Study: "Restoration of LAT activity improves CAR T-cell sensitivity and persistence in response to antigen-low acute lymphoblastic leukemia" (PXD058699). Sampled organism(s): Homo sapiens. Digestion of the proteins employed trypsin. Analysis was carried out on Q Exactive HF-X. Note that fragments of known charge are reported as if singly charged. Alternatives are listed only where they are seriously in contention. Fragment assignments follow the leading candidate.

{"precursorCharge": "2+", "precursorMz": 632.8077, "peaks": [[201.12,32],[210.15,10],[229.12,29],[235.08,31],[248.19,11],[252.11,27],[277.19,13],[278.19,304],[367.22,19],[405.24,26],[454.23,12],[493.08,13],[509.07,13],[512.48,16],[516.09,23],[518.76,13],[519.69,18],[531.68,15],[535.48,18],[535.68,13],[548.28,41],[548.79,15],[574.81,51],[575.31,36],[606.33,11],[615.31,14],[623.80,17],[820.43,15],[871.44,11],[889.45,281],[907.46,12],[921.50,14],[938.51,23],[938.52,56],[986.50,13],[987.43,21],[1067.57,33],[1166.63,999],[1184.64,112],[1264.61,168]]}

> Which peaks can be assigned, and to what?
y2 +PR(+6.02) = 278.19, y7 = 907.46, y7++ = 454.23, y8++ +E = 518.76, b2 +VE = 229.12, b7 = 820.43, b8 +S(+79.97) = 987.43, y7-H3PO4++ = 405.24, y8-H3PO4 = 938.52, y9-H3PO4 = 1067.57, b8-H3PO4 = 889.45, b9-H3PO4 = 986.50, a2 = 201.12, precursor-H2O++ = 623.80, precursor = 1264.61

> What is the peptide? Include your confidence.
{"VEENSVR(+6.02)S(+79.97)PR(+6.02)": "99%"}

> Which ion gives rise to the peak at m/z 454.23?
The ion at m/z 454.23 is y7++, corresponding to the last 7 residues (NSVRSPR), charge 2+.

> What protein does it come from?
PHD finger protein 3 (PHF3, Q92576), residues 118 to 127.

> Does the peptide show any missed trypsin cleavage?
It has none.

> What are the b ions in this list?
b2, b7 and b8.